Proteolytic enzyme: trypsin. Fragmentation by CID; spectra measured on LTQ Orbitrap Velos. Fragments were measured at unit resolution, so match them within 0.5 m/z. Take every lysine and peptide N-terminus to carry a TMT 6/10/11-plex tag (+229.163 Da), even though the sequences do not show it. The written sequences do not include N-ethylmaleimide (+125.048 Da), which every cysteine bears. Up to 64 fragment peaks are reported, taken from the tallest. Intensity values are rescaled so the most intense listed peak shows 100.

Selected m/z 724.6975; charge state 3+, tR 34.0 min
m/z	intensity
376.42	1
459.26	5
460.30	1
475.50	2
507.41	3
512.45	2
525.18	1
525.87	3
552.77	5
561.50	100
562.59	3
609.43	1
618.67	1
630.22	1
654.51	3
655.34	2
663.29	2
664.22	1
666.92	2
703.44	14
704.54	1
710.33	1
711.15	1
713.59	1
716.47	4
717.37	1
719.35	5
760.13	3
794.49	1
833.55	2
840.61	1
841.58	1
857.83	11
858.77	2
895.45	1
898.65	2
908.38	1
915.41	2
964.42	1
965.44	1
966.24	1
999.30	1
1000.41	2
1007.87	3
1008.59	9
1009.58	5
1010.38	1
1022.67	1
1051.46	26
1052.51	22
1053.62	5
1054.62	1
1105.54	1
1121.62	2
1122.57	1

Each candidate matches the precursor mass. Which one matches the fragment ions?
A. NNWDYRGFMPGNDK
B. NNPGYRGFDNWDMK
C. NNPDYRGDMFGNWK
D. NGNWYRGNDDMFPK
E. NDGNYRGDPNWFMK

Which one? E, NDGNYRGDPNWFMK.

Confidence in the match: near certain, 99%
Fragment annotation: b2 = 459.26 | b2 M+1 = 460.30 | b6++ = 475.50 | y2 = 507.41 | b8++ = 561.50 | y3 = 654.51 | b11++ = 760.13 | y12++ = 857.83 | y6 = 1051.46 | y6 M+1 = 1052.51